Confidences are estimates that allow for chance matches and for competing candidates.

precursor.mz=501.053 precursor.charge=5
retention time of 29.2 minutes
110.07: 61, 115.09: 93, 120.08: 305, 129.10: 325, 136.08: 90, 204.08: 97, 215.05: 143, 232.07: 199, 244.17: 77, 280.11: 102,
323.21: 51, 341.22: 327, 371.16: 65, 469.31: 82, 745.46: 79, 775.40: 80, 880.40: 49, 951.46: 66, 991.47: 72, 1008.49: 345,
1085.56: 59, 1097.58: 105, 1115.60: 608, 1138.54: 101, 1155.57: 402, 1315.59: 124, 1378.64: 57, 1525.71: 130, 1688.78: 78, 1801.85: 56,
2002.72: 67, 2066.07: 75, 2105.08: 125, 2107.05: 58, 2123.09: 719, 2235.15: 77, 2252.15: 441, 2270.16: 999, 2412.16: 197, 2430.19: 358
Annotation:
244.17 y2
341.22 y3
469.31 y4
745.46 y6
1115.60 y10
2066.07 y18
2123.09 y19
2270.16 y20
2430.19 y21
232.07 b2
129.10 y1-H2O
323.21 y3-H2O
2105.08 y19-H2O
2252.15 y20-H2O
2412.16 y21-H2O
204.08 a2
371.16 internal-PGTD
110.07 imm. H
120.08 imm. F
136.08 imm. Y
Putative peptide: AC[Carbamidomethyl]FGTQREGNHKPGTDYLKPPK
Reliability: fairly confident
Alternatives: nothing close
Chemical formula: C109H169N33O33S
Theoretical neutral mass: 2500.2281 Da
Intensity explained: 70%
Cleavages seen: 9 of 21
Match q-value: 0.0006
Protein: Arginase-1 (Arg1, Q61176)
Residues: 302-323
Organism: Mus musculus
Neutral mass: 2500.229 Da
Stretches of unproven order: T5-K12, P13-D16, Y17-L18, P21-K22

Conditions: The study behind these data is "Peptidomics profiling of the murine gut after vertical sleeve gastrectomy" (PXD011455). The analysed material came from Mus musculus. Sample conditions: extract: 80% acetonitrile supernatant, HLB solid phase extraction, reduced and alkylated peptides. Digestion enzyme: none used. Measured on Q Exactive.